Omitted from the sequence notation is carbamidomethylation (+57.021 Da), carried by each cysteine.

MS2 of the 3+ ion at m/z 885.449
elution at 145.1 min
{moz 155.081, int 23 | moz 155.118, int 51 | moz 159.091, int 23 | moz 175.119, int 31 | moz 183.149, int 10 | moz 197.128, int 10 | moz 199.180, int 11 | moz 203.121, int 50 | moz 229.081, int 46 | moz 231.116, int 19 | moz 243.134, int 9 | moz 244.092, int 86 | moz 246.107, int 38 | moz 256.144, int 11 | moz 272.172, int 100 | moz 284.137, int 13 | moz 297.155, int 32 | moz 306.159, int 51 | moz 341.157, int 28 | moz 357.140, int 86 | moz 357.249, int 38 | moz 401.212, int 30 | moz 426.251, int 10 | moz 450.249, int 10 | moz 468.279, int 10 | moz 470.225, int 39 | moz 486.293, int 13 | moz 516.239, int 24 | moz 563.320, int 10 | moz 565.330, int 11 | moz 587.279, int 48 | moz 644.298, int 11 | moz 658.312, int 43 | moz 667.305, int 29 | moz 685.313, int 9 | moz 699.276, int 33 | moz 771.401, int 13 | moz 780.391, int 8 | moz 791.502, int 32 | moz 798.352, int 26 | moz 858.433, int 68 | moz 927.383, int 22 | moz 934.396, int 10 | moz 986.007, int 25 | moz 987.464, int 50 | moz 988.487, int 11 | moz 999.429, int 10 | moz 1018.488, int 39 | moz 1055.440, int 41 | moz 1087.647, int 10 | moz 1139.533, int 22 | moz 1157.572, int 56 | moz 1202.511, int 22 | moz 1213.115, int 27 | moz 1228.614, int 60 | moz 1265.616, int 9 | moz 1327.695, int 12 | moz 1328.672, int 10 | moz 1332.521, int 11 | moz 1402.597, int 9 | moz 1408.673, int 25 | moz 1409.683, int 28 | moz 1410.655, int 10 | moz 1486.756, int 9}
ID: [+42.0106]-ADQINTLEELSAVAGLESLAADEPR (confidence 90%)
Modifications: acetylation on the N-terminus
Formula: C112H184N30O44
Monoisotopic mass: 2653.3083 Da
Explained intensity: 51%
Cleavages seen: 16 of 24
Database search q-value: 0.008
Peak labels:
175.119,y(1)
272.172,y(2)
401.212,y(3)
516.239,y(4)
587.279,y(5)
658.312,y(6)
771.401,y(7)
858.433,y(8)
987.464,y(9)
1157.572,y(11)
1228.614,y(12)
1327.695,y(13)
229.081,b(2)
357.140,b(3)
470.225,b(4)
685.313,b(6)
667.305,b(6)-H2O
780.391,b(7)-H2O
1408.673,b(13)-H2O
1409.683,b(13)-NH3
243.134,internal LE
244.092,internal DQ

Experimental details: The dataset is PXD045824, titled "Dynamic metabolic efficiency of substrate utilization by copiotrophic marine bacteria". Species listed for the study: Alteromonas macleodii and Ruegeria pomeroyi DSS-3. Sample details: strain: DSS-3; material: cells; medium: acetate. Digestion: trypsin. Acquisition was done on Orbitrap Fusion.